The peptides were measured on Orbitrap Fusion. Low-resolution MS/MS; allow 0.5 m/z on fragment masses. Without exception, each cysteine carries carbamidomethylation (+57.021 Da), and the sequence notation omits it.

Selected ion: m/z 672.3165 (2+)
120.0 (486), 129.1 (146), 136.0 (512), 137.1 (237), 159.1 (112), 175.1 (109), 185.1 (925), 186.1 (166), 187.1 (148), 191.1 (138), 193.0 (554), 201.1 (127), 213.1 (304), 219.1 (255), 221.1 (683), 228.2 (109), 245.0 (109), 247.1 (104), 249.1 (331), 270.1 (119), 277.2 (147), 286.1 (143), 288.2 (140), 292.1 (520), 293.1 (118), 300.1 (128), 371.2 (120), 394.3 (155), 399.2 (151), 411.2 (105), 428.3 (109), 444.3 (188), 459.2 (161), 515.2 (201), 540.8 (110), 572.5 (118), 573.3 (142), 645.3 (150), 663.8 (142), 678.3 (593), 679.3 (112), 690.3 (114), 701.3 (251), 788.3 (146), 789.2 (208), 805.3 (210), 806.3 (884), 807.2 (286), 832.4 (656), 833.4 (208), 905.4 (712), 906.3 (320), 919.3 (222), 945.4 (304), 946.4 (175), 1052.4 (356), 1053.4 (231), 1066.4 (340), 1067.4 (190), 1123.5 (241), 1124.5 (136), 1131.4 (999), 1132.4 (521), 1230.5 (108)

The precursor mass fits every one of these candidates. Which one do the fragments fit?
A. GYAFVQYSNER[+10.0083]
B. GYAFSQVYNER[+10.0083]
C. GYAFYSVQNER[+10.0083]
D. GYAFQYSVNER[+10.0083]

A fits best.

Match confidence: firm
Fragment matches: [(120.0, "imm. F"), (136.0, "imm. Y"), (185.1, "y1"), (193.0, "a2"), (221.1, "b2"), (292.1, "b3"), (411.2, "a4 or y3-NH3"), (428.3, "y3"), (515.2, "y4"), (678.3, "y5"), (679.3, "y5+i"), (788.3, "y6-H2O"), (806.3, "y6"), (807.2, "y6+i"), (905.4, "y7"), (906.3, "y7+i"), (1052.4, "y8"), (1053.4, "y8+i"), (1123.5, "y9"), (1124.5, "y9+i")]